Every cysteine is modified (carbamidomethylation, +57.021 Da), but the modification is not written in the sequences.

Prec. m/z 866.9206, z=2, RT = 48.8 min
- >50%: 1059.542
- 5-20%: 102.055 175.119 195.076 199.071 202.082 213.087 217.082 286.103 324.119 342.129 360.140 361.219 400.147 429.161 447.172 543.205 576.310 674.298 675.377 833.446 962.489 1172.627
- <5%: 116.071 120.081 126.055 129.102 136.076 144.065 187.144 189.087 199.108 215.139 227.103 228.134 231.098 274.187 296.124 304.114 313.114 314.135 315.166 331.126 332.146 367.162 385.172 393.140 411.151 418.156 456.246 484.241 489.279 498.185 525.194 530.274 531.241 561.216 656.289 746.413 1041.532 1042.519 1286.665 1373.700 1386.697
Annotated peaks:
m/z 175.119: y1
m/z 274.187: y2
m/z 361.219: y3
m/z 489.279: y4
m/z 576.310: y5
m/z 675.377: y6
m/z 746.413: y7
m/z 833.446: y8
m/z 962.489: y9
m/z 1059.542: y10
m/z 530.274: y10^2
m/z 1172.627: y11
m/z 1286.665: y12
m/z 1373.700: y13
m/z 144.065: b1
m/z 231.098: b2
m/z 360.140: b3
m/z 447.172: b4
m/z 561.216: b5
m/z 674.298: b6
m/z 1041.532: y10-H2O
m/z 1042.519: y10-NH3
m/z 213.087: b2-H2O
m/z 342.129: b3-H2O
m/z 429.161: b4-H2O
m/z 543.205: b5-H2O
m/z 656.289: b6-H2O
m/z 116.071: a1
m/z 332.146: a3
m/z 189.087: internal-SE-CO
m/z 199.071: internal-SE-H2O
m/z 199.108: internal-PE-CO
m/z 202.082: internal-SN
m/z 217.082: internal-SE
m/z 227.103: internal-PE
m/z 228.134: internal-NL
m/z 286.103: internal-SES-H2O
m/z 296.124: internal-PES-H2O
m/z 304.114: internal-SES
m/z 313.114: internal-ESN-H2O
m/z 314.135: internal-PES
m/z 315.166: internal-SNL
m/z 331.126: internal-ESN
m/z 385.172: internal-PESA
m/z 418.156: internal-SESN
m/z 484.241: internal-PESAV
m/z 102.055: imm. E
Peptide call: [+42.0106]-TSESNLPESAVSQSVR
Estimated confidence: very strong, 99%
Modified residues: acetylation on the N-terminus | Formula: C70H117N21O30 | Calculated mass: 1731.8275 Da | Precursor error: -0.5 ppm | Share of listed intensity explained: 87% | Organism: Synechococcus elongatus | Neutral mass: 1731.827 Da | Order taken from the database: none

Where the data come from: Material from Synechococcus elongatus PCC 7942 = FACHB-805 was analysed. Sample conditions: strain: PCC 7942; material: isolated thylakoid membranes; genotype: wild type; medium: BG11; treatment: growth light (40 µmol photons m-2 s-1); time: 14 days. Peptides were produced with trypsin as the protease. The mass spectrometer used for acquisition was Q Exactive.